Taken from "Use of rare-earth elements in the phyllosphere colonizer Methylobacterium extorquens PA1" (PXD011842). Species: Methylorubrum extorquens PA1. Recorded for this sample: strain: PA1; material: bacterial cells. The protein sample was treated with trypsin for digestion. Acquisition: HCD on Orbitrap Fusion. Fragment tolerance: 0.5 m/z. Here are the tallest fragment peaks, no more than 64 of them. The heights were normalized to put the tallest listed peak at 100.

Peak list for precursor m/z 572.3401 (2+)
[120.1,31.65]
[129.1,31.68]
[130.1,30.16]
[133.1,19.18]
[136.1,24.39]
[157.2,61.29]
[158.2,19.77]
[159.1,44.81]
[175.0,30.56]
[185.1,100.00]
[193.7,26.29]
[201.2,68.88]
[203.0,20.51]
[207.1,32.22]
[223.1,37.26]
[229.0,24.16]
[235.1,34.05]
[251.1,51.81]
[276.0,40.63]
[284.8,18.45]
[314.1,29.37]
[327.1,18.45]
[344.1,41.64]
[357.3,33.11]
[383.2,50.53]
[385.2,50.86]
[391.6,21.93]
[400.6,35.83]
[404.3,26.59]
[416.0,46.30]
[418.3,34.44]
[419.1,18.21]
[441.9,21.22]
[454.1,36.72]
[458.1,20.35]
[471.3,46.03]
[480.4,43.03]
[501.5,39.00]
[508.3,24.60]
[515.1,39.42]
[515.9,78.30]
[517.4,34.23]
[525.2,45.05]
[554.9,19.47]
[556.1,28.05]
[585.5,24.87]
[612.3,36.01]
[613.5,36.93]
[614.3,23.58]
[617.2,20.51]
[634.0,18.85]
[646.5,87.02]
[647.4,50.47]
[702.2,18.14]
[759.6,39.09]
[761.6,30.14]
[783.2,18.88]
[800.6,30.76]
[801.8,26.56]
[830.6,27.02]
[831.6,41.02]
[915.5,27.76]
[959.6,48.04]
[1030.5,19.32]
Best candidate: LAEAIELTRK
Chance of being right: 0.99
Mods: none; Formula: C50H90N14O16; Theoretical neutral mass: 1142.6659 Da; Precursor error: -0.2 ppm; Share of listed intensity explained: 32%; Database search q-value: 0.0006; Observed mass: 1142.666 Da
Explained peaks: {"y3": 404.3, "y4": 517.4, "y5": 646.5, "y6": 759.6, "y7": 830.6, "y7(2+)": 416.0, "y8": 959.6, "y9": 1030.5, "y9(2+)": 515.9, "b2": 185.1, "b3": 314.1, "b4": 385.2, "y1-H2O": 129.1, "a2": 157.2, "y8(2+) or b5-H2O": 480.4}